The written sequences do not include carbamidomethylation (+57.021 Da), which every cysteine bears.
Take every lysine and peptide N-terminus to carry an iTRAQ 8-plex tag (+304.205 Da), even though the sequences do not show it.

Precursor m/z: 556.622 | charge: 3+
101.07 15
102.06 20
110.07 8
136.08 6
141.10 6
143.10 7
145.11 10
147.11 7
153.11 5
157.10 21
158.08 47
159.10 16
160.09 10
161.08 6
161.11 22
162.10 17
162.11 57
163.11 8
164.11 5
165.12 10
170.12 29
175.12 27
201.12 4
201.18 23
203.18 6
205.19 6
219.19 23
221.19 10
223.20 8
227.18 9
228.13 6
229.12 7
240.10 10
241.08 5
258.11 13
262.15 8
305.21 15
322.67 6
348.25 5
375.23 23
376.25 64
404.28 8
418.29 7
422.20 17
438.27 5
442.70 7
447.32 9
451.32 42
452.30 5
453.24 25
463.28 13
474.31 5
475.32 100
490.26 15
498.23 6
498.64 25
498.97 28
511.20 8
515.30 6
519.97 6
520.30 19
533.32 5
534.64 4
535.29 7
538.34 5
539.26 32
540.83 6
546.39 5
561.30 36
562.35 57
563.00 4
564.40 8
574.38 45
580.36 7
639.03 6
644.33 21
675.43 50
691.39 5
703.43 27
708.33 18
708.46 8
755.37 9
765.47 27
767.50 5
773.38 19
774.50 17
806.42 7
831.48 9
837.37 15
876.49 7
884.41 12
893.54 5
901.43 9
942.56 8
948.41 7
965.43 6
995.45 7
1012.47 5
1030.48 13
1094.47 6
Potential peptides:
  AVVEQQ[Deamidated]M[Oxidation]ADLSR: 0.99
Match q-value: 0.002
Source protein: S1 motif domain-containing protein (PHATRDRAFT_10847, B7FU58)
Location: 177-188
Observed mass: 1666.844 Da
Marked peaks:
101.07 Imm-Q
102.06 Imm-E
175.12 y(1)
262.15 y(2)
305.21 whole tag
348.25 a(1)
375.23 y(3)
376.25 b(1)
447.32 a(2)
475.32 b(2)
490.26 y(4)
535.29 p-64^3
546.39 a(3)
561.30 y(5)
574.38 b(3)
644.33 y(6)-64
675.43 a(4)
703.43 b(4)
708.33 y(6)
773.38 y(7)-64
831.48 b(5)
837.37 y(7)
901.43 y(8)-64
948.41 y(8)-17
965.43 y(8)
1030.48 y(9)-64
1094.47 y(9)

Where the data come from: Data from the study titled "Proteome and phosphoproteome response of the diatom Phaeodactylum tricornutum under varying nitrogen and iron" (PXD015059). The material is from Phaeodactylum tricornutum. The sample was digested using trypsin. Acquired on LTQ Orbitrap Velos.